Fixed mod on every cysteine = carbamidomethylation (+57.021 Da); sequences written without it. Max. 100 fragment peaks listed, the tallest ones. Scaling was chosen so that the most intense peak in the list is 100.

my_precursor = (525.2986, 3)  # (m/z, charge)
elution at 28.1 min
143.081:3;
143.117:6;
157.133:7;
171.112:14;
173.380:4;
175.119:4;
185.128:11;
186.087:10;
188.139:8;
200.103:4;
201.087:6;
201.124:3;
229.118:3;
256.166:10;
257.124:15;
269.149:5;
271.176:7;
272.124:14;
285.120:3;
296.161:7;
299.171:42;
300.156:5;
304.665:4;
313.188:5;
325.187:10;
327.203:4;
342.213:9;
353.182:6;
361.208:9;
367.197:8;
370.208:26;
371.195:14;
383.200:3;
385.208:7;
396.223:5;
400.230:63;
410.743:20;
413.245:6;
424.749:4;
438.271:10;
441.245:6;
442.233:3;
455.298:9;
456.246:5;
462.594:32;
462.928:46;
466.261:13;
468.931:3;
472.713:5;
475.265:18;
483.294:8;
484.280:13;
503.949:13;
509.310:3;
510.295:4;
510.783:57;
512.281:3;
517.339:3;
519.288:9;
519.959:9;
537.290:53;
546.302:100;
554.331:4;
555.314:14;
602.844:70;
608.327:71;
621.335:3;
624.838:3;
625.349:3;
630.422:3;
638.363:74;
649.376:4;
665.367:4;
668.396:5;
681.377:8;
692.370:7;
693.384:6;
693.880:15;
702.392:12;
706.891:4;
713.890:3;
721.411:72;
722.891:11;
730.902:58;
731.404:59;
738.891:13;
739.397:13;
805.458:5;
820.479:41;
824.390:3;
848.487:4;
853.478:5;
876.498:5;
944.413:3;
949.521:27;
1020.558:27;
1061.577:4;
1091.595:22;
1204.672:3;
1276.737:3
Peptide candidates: {"LGQALAAEVIAHPGAR": 0.99}
Modified residues: none
Elemental formula: C69H116N22O20
Mass error: +0.2 ppm
Share of listed intensity explained: 77%
Protein: Putative sugar kinase YdjH (ydjH, A0A0D8FYT1)
Matched peaks:
y1 +R 175.119
y4 +PGA 400.230
y5 +H 537.290
y5^2 269.149
y6 +A 608.327
y6^2 304.665
y7 +I 721.411
y7^2 361.208
y8 +V 820.479
y8^2 410.743
y9 +E 949.521
y9^2 475.265
y10 +A 1020.558
y10^2 510.783
y11 +A 1091.595
y11^2 546.302
y12 +L 1204.672
y12^2 602.844
y13^2 +A 638.363
y14^2 +Q 702.392
y15^2 +G 730.902
b2 +LG 171.112
b3 +Q 299.171
b4 +A 370.208
b5 +L 483.294
b6 +A 554.331
b9 +AEV 853.478
y4-NH3 383.200
y14-H2O^2 693.384
y14-NH3^2 693.880
b4-NH3 353.182
b5-NH3 466.261
a2 143.117
a3 271.176
a4 342.213
a5 455.298
int AA 143.081
int AL-CO 157.133
int AL 185.128
int GQ 186.087
int QA 200.103
int AE 201.087
int EV-CO 201.124
int EV 229.118
int ALA 256.166
int GQA 257.124
int AAE 272.124
int AEV 300.156
int QAL 313.188
int ALAA 327.203
int AAEV 371.195
int LAAE 385.208
y15^2 13C 731.404

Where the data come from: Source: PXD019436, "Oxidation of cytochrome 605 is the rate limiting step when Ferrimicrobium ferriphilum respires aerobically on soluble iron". Sample species: Ferrimicrobium acidiphilum DSM 19497. Sample details: strain: DSM 19497; material: cells. Proteins were proteolysed with trypsin. Instrument and fragmentation method: Orbitrap Fusion, HCD.